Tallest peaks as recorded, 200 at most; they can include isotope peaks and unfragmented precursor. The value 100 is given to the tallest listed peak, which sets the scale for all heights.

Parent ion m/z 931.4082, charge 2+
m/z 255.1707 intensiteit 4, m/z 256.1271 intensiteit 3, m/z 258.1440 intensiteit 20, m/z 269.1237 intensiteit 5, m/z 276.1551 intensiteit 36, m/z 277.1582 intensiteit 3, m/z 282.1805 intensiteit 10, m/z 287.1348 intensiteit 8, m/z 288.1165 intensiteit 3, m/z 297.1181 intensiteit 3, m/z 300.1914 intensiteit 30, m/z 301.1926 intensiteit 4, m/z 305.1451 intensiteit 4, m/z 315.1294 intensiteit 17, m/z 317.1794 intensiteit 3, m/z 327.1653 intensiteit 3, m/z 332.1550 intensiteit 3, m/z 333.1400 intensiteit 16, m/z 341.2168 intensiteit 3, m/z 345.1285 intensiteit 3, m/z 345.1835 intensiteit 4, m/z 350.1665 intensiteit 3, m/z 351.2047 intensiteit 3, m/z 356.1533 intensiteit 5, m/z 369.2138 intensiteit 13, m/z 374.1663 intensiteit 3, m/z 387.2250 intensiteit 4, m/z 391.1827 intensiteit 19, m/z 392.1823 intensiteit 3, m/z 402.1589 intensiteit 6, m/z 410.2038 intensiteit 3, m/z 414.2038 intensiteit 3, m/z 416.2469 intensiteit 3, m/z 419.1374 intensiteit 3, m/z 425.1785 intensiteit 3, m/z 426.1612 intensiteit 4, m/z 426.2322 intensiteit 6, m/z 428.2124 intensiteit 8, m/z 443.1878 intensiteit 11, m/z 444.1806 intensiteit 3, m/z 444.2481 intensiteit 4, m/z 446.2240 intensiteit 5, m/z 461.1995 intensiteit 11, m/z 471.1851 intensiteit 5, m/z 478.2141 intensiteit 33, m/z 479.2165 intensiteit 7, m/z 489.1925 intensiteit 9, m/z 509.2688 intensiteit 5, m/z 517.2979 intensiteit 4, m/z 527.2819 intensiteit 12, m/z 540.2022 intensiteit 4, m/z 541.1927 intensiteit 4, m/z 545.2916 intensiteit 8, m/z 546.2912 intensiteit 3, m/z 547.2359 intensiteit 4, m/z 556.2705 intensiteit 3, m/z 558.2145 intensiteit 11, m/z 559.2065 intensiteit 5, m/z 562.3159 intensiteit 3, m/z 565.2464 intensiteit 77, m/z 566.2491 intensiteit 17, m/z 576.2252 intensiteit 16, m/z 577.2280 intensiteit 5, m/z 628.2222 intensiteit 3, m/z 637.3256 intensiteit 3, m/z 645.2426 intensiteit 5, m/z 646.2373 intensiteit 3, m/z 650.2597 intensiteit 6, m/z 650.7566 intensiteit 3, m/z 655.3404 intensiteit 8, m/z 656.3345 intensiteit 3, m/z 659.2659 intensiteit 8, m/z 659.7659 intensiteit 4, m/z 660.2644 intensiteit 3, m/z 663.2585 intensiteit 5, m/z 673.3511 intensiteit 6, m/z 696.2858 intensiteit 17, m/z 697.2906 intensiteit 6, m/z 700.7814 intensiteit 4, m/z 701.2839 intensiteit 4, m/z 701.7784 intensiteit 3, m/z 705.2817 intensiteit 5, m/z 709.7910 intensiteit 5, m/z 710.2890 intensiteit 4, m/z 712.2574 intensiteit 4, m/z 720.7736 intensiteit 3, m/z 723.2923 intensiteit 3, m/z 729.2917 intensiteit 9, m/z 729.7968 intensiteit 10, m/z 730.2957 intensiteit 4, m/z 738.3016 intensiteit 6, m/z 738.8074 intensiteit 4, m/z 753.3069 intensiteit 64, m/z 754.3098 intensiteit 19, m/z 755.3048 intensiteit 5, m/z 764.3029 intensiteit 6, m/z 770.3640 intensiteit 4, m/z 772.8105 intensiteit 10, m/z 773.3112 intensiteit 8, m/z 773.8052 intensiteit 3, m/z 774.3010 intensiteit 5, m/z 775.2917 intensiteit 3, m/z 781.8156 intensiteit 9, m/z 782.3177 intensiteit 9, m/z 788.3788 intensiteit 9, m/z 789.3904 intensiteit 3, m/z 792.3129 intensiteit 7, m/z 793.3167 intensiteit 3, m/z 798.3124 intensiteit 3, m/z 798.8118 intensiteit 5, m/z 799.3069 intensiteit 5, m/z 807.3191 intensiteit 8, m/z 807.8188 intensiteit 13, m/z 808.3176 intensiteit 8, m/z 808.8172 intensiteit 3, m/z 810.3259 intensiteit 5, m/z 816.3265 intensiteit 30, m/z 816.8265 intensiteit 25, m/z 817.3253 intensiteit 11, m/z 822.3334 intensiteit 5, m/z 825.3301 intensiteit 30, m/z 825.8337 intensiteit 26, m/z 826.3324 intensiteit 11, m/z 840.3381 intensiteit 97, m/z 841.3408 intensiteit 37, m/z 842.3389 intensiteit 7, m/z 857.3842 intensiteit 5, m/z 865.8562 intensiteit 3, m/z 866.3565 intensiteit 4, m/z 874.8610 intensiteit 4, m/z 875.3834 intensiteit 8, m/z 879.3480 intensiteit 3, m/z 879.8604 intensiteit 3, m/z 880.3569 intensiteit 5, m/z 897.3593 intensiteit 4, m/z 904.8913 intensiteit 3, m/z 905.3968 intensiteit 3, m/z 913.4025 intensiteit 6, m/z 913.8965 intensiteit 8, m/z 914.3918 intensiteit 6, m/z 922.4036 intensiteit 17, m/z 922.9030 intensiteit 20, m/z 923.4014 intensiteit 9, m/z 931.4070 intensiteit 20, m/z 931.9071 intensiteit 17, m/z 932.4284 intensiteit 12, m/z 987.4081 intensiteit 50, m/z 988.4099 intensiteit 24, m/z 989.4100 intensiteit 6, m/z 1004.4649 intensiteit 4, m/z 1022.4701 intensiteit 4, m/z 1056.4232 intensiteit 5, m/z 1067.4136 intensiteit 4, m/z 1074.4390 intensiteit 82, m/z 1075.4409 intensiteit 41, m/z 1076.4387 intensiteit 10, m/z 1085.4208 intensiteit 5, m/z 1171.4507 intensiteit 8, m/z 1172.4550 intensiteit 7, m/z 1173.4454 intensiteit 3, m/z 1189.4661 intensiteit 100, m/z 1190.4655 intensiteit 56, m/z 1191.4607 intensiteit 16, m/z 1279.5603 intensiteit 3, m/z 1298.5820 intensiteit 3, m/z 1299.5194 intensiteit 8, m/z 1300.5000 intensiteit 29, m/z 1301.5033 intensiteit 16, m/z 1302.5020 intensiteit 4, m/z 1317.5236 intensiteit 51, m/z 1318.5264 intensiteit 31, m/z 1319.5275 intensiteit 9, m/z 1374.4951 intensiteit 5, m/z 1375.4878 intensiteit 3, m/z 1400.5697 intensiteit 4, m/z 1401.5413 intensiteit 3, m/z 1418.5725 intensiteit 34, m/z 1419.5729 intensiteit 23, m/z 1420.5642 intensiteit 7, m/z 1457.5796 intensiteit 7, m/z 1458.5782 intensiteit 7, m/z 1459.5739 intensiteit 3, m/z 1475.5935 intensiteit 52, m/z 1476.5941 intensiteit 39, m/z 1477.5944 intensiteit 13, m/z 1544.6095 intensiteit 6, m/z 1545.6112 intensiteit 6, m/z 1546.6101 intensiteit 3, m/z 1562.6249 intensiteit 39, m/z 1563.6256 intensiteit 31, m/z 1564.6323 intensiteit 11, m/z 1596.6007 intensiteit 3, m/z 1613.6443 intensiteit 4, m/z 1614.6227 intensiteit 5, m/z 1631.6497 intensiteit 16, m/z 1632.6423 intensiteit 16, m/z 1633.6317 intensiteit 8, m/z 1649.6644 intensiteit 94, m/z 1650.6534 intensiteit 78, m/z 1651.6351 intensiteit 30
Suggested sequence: LVSSGTQDSFSGMSSDEK
How sure: 99%
Modified residues: none; Mass error: -1.6 ppm; Explained intensity: 79%; Cleavages seen: 16 of 17; Observed mass: 1860.802 Da
Interpreted peaks:
y2-H2O	258.1440
int GTQ-H2O	269.1237
y2	276.1551
y2 M+1	277.1582
b3-H2O	282.1805
int GTQ	287.1348
b3	300.1914
b3 M+1	301.1926
int SSGT	333.1400
b4-H2O	369.2138
int SGTQ	374.1663
b4	387.2250
y3	391.1827
y3 M+1	392.1823
int GTQD	402.1589
a5	416.2469
int SSDE	419.1374
b5-H2O	426.2322
b5	444.2481
y4	478.2141
y4 M+1	479.2165
a6	517.2979
b6-H2O	527.2819
b6	545.2916
b6 M+1	546.2912
y5-H2O	547.2359
y5	565.2464
y5 M+1	566.2491
y12-H2O^2+	650.2597
y12-H2O^2+ M+1	650.7566
b7-H2O	655.3404
y12^2+	659.2659
y12^2+ M+1	659.7659
y12^2+ M+2	660.2644
b7	673.3511
y6	696.2858
y6 M+1	697.2906
y13-H2O^2+	700.7814
y13-H2O^2+ M+1	701.2839
y13^2+	709.7910
y13^2+ M+1	710.2890
y14-H2O^2+	729.2917
y14-H2O^2+ M+1	729.7968
y14-H2O^2+ M+2	730.2957
y14^2+	738.3016
y14^2+ M+1	738.8074
y7	753.3069
y7 M+1	754.3098
b8-H2O	770.3640
y15-H2O^2+	772.8105
y15-H2O^2+ M+1	773.3112
y15^2+	781.8156
y15^2+ M+1	782.3177
b8	788.3788
y16-H2O^2+	816.3265
y16-H2O^2+ M+1	816.8265
y16-H2O^2+ M+2	817.3253
y8-H2O	822.3334
y16^2+	825.3301
y16^2+ M+1	825.8337
y16^2+ M+2	826.3324
y8	840.3381
y8 M+1	841.3408
y8 M+2	842.3389
y17-H2O^2+	865.8562
y17-NH3^2+	866.3565
y17^2+	874.8610
prec-H2O^2+	922.4036
prec-H2O^2+ M+1	922.9030
prec-H2O^2+ M+2	923.4014
prec^2+	931.4070
prec^2+ M+1	931.9071
y9	987.4081
y9 M+1	988.4099
y9 M+2	989.4100
b10-H2O	1004.4649
b10	1022.4701
y10-H2O	1056.4232
y10	1074.4390
y10 M+1	1075.4409
y10 M+2	1076.4387
y11-H2O	1171.4507
y11-H2O M+1	1172.4550
y11	1189.4661
y11 M+1	1190.4655
y11 M+2	1191.4607
b13-H2O	1279.5603
y12-H2O	1299.5194
y12-NH3	1300.5000
y12-NH3 M+1	1301.5033
y12-NH3 M+2	1302.5020
y12	1317.5236
y12 M+1	1318.5264
y12 M+2	1319.5275
y13-H2O	1400.5697
y13-NH3	1401.5413
y13	1418.5725
y13 M+1	1419.5729
y13 M+2	1420.5642
y14-H2O	1457.5796
y14-NH3	1458.5782
y14-NH3 M+1	1459.5739
y14	1475.5935
y14 M+1	1476.5941
y14 M+2	1477.5944
y15-H2O	1544.6095
y15-NH3	1545.6112
y15-NH3 M+1	1546.6101
y15	1562.6249
y15 M+1	1563.6256
y15 M+2	1564.6323
y16-H2O	1631.6497
y16-H2O M+1	1632.6423
y16-H2O M+2	1633.6317
y16	1649.6644

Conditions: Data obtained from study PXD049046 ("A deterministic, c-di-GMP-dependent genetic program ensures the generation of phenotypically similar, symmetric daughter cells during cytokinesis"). The sample was obtained from Myxococcus xanthus. Conditions of this sample: material: cells; treatment: biotin 100 µM and cephalexin 35 µg/ml; time: 4 h; medium: 1% CTT liquid medium; extract: streptavidin enrichment of biotinylated proteins, on-bead tryptic digest. The protease used was trypsin. Note that the data were acquired on Orbitrap Exploris 480 with HCD fragmentation.